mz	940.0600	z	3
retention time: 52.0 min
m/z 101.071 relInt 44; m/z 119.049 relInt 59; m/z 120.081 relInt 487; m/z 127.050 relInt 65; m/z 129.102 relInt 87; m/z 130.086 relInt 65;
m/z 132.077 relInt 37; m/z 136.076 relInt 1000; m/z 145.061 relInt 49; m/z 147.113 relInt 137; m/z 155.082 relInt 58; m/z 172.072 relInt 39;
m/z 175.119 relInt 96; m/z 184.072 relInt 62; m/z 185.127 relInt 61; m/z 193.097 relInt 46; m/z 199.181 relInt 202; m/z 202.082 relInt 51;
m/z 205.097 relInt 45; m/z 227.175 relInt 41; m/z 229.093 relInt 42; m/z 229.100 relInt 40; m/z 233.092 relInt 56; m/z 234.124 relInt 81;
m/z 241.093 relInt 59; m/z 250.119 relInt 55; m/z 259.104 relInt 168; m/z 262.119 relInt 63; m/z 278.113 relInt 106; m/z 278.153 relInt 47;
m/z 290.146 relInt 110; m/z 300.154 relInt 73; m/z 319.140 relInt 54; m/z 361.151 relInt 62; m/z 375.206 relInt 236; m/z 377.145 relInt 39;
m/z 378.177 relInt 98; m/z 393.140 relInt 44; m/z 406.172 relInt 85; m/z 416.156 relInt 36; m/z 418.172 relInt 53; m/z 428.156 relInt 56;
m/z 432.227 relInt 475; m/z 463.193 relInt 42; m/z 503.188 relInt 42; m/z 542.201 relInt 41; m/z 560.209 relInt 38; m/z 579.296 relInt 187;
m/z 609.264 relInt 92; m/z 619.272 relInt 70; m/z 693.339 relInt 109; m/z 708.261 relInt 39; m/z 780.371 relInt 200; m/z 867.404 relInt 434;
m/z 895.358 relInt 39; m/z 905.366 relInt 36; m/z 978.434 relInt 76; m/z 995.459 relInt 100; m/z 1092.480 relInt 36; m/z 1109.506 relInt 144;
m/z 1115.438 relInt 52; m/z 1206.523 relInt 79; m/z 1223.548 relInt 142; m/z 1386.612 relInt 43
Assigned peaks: 101.071 Q immonium, 120.081 F immonium, 127.050 b2-H2O, 129.102 y1-H2O, 130.086 y1-NH3, 136.076 Y immonium, 145.061 b2, 147.113 y1, 155.082 internal GP, 172.072 internal GN, 184.072 internal SN-H2O, 202.082 internal SN, 205.097 internal FG, 229.093 internal NN, 229.100 internal PM, 234.124 internal NF-CO, 241.093 b3-H2O, 250.119 internal YN-CO, 259.104 b3, 262.119 internal NF, 278.113 internal YN, 278.153 y2, 319.140 internal NFG, 375.206 y3, 377.145 internal NDF, 378.177 a4, 393.140 internal YND, 406.172 b4, 432.227 y4, 463.193 b5, 503.188 b6-NH3, 560.209 b7-NH3, 579.296 y5, 693.339 y6, 780.371 y7, 867.404 y8, 978.434 y9-NH3, 995.459 y9, 1092.480 y10-NH3, 1109.506 y10, 1223.548 y11, 1386.612 y12
Interpretation: GSNFGGGGSYNDFGNYNNQSSNFGPMK isolated at M+1
Reliability: 0.80
Precursor neutral mass: 2817.158 Da (M+1 peak)

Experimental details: The analysed material came from Homo sapiens. Ions fragmented via HCD.